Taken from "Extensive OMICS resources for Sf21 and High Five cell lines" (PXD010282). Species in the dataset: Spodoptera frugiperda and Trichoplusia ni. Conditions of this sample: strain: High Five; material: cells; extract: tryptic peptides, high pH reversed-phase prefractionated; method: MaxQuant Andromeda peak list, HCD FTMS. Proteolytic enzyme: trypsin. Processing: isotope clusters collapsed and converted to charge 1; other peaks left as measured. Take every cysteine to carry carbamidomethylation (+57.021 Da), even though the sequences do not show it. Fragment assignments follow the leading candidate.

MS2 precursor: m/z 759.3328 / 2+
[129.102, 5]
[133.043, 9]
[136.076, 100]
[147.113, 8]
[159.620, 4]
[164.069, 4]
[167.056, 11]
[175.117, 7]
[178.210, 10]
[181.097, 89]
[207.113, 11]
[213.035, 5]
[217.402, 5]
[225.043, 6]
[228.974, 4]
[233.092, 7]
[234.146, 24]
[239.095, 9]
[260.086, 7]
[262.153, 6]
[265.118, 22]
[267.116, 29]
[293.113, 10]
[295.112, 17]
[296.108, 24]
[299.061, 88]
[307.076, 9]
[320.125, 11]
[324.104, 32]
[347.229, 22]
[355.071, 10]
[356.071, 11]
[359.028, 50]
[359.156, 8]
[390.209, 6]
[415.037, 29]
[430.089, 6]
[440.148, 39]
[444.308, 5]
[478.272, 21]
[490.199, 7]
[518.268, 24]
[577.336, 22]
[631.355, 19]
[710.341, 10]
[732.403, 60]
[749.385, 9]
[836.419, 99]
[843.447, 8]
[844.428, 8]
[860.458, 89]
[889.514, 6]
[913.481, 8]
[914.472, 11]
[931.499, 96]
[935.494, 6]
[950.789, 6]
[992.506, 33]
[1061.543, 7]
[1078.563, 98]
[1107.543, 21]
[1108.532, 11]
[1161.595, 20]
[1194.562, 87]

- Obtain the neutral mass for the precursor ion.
  1516.651 Da, calculated as (m/z − 1.00728) × 2.

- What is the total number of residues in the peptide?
  14 amino acid residues.

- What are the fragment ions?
  147.11 is y1 +K; 234.15 is y2 +S; 347.23 is y3 +L; 478.27 is y4 +M; 577.34 is y5 +V; 749.39 is y7 +GD; 836.42 is y8 +S; 935.49 is y9 +V; 992.51 is y10 +G; 1107.54 is y11 +D; 1194.56 is y12 +S; 324.10 is b2 +YC; 129.10 is y1-H2O; 296.11 is a2; 260.09 is int(SDG); 359.16 is int(SDGV); 133.04 is imm. C(cam); 136.08 is imm. Y

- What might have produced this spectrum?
  YCSDGVSGDVMLSK (prob. 0.99)